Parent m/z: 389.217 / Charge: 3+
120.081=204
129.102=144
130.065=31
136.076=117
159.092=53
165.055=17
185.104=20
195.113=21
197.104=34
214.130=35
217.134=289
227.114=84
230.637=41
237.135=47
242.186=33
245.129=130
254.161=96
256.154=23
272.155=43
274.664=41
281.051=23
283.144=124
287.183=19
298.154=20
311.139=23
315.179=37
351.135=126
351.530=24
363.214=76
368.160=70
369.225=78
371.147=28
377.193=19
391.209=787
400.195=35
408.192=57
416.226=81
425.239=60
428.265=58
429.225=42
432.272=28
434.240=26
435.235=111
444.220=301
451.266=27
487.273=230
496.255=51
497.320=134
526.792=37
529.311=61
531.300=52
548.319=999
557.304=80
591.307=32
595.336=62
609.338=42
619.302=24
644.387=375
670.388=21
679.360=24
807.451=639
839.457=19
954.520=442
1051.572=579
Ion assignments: 368.160 = y(2), 496.255 = y(3), 609.338 = y(4), 214.130 = b(2), 315.179 = b(3), 444.220 = b(4), 557.304 = b(5), 670.388 = b(6), 197.104 = b(2)-17, 298.154 = b(3)-17, 287.183 = a(3), 416.226 = a(4), 529.311 = a(5), 136.076 = Imm-Y, 159.092 = Imm-W
Top candidate: GRTEILKWY (fairly high)
Mods: none
Formula: C55H84N14O14
Calculated monoisotopic mass: 1164.6291 Da
Share of listed intensity explained: 13%
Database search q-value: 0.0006
From protein: ATP-dependent zinc metalloprotease YME1L1 (YME1L1, Q96TA2)
Position in protein: 511-519
Order taken from the database: G1-R2, W8-Y9
Probably mixed in: LPFYFKRPP/3 at m/z 388.89, with 369.225 = y(3), 497.320 = y(4), 644.387 = y(5), 807.451 = y(6), 954.520 = y(7), 1051.572 = y(8)

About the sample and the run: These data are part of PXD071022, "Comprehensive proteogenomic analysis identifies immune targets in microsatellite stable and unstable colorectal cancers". This one is from Homo sapiens. Digestion enzyme: none used. Acquisition instrument: Orbitrap Ascend.